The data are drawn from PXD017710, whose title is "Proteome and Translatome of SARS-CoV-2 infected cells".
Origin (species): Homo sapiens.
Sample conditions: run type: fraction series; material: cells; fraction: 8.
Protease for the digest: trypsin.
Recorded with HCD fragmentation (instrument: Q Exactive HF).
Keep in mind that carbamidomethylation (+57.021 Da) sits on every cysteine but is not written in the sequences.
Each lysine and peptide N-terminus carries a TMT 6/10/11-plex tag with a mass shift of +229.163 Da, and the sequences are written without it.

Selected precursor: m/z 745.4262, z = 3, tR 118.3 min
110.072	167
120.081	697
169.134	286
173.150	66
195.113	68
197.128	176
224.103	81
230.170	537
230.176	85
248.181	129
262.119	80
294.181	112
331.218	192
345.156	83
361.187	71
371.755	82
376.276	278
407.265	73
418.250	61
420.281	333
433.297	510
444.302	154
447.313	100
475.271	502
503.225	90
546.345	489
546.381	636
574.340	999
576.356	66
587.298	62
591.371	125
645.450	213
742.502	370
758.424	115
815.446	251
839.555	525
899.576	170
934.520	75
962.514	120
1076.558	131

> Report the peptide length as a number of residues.
18 amino acid residues.

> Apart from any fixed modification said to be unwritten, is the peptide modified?
Modifications to report: none.

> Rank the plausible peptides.
TSGVPSGFNFTAPPVLGK, probability 99%

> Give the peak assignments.
376.276 [y(1)], 433.297 [y(2)], 546.381 [y(3)], 645.450 [y(4)], 742.502 [y(5)], 371.755 [y(5)²⁺], 839.555 [y(6)], 420.281 [y(6)²⁺], 331.218 [b(1)], 418.250 [b(2)], 475.271 [b(3)], 574.340 [b(4)], 758.424 [b(6)], 815.446 [b(7)], 962.514 [b(8)], 1076.558 [b(9)], 546.345 [a(4)], 934.520 [a(8)], 169.134 [internal-VP-CO], 195.113 [internal-PP], 197.128 [internal-VP], 262.119 [internal-FN], 294.181 [internal-PPV], 407.265 [internal-PPVL], 503.225 [internal-PSGFN], 120.081 [F immonium], 230.170 [intact tag]